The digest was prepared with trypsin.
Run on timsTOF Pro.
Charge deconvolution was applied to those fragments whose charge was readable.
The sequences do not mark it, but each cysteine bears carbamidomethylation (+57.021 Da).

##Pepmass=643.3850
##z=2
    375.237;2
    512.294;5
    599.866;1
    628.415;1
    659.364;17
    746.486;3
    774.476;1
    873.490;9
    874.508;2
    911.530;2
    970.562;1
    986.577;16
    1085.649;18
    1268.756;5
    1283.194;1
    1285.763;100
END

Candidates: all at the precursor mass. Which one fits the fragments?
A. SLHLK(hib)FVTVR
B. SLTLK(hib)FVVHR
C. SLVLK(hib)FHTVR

Answer: C
How many b and y ions match? 4 for A, 2 for B and 9 for C.

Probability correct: 90%
Fragment ions:
375.237,y_3
512.294,y_4
659.364,y_5
873.490,y_6
986.577,y_7
1085.649,y_8
599.866,y_9²⁺
774.476,b_6
911.530,b_7
746.486,a_6
1285.763,precursor